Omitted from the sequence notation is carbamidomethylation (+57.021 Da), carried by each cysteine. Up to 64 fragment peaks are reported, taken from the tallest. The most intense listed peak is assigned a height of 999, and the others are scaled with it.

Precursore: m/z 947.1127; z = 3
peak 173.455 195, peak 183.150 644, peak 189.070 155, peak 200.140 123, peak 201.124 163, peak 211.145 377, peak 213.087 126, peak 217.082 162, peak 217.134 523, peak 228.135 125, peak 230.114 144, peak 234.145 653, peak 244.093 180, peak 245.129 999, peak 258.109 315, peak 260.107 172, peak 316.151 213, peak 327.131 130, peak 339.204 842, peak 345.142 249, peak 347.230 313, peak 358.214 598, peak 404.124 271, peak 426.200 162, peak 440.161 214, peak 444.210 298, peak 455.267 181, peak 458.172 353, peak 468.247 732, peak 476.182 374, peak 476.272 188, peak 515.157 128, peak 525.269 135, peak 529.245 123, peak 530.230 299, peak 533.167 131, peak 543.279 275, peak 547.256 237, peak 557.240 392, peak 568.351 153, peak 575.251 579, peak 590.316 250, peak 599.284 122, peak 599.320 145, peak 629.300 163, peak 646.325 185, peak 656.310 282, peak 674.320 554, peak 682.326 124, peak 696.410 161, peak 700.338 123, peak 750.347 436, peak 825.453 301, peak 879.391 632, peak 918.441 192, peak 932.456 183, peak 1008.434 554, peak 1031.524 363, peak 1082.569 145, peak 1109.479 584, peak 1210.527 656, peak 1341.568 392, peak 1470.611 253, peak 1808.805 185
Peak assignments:
234.145  y2+ +SK
347.230  y3+ +I
476.272  y4+ +E
590.316  y5+ +N
750.347  y6+ +C
879.391  y7+ +E
1008.434  y8+ +E
1109.479  y9+ +T
1210.527  y10+ +T
1341.568  y11+ +M
1470.611  y12+ +E
1808.805  y15+ +PIQ
189.070  b2+ +MG
260.107  b3+ +A
476.182  b5+ +TD
575.251  b6+ +V
674.320  b7+ +V
918.441  b9+ +PF
1031.524  b10+ +L
458.172  b5-H2O+
557.240  b6-H2O+
656.310  b7-H2O+
547.256  a6+
646.325  a7+
183.150  internal LP-CO
201.124  internal IS
211.145  internal LP
217.082  internal TD
217.134  internal PF-CO
230.114  internal GAT
244.093  internal NE
245.129  internal PF
258.109  internal QE
316.151  internal TDV
339.204  internal PIQ
345.142  internal GATD
358.214  internal PFL
404.124  internal ECN
444.210  internal NEIS
455.267  internal PFLP
468.247  internal PIQE
533.167  internal EECN
568.351  internal PFLPI
599.284  internal PIQEM
696.410  internal PFLPIQ
700.338  internal PIQEMT
Leading candidate: MGATDVVPFLPIQEMTTEECNEISK
Confidence: secure, 99%
Molecular formula: C121H195N29O43S3
Precursor neutral mass: 2838.316 Da
Order not shown by the fragments: M1-G2, T4-D5, P8-F9, P11-Q13, S24-K25

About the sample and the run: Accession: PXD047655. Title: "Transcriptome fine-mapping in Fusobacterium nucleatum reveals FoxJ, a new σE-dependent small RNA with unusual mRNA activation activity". Sample: Fusobacterium nucleatum subsp. nucleatum ATCC 23726. Experimental condition: strain: ATCC 23726; material: cells; genome: NZ_CP028109.1. The peptides result from digestion with trypsin. Fragmentation was carried out by HCD, with Orbitrap Fusion as the instrument.